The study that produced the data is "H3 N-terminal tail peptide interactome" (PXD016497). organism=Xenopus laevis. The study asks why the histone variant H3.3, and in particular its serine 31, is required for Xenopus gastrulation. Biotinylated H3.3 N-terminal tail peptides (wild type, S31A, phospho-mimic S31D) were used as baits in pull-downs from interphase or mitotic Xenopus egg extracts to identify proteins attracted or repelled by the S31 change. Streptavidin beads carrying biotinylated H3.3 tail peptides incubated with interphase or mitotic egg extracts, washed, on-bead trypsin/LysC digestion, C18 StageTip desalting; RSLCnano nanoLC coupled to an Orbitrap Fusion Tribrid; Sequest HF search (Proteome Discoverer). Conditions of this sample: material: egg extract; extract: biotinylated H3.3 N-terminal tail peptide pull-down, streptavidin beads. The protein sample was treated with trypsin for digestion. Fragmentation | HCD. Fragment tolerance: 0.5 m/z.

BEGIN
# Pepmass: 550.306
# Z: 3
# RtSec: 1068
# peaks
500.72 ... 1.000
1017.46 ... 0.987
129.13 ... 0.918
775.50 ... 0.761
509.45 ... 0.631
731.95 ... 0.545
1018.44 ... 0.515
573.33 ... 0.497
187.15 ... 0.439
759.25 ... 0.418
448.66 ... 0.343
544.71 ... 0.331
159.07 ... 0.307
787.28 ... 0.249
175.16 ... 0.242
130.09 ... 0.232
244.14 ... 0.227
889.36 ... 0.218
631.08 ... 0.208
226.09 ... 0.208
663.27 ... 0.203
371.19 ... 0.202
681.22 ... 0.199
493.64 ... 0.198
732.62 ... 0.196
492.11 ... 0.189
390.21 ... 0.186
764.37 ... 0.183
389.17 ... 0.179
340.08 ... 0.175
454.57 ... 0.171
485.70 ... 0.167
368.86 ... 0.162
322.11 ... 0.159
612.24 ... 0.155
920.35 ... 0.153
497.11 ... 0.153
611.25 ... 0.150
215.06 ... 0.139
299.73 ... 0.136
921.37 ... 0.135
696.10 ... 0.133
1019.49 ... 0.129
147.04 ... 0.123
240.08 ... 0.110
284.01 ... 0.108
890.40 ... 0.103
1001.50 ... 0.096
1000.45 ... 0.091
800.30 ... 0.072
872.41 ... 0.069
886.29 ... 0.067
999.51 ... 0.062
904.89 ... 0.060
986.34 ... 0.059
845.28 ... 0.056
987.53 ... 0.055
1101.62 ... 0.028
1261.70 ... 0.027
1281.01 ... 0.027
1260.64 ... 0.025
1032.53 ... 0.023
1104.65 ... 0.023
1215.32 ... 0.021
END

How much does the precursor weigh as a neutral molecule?
1647.896 Da. Working: subtract the proton mass 1.00728 from the m/z, then multiply by 3.

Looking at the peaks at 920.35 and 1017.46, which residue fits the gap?
For a gap of 97.11, the match is proline (P), with residue mass 97.05.

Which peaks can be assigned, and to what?
129.13  y1-H2O
147.04  y1
159.07  a2
187.15  b2
340.08  y9^3+
371.19  b4-H2O
389.17  b4
454.57  y12^3+
493.64  b10^2+
509.45  y9^2+
573.33  y10^2+
631.08  y11^2+
663.27  y5
681.22  y12^2+
731.95  y13^2+
764.37  y6
775.50  y14^2+
845.28  y7-H2O
920.35  y8
986.34  b10
999.51  y9-H2O
1000.45  y9-NH3
1017.46  y9
1018.44  y9 isotope
1260.64  y11

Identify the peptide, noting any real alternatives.
VSTTDKPGVTVNFRK
Confidence: secure
Lower-ranked matches: nothing close

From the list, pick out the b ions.
b2, b4 and b10.

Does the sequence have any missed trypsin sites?
1 in total, after R14.

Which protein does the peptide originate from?
Eukaryotic Translation initiation factor 4 gamma, 1 S homeolog isoform X1 (eif4g1.S, A0A8J0VDY6), residues 835 to 849; number of other genes with the same peptide: 3.

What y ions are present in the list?
y1, y5, y6, y8, y9, y10, y11, y12, y13 and y14.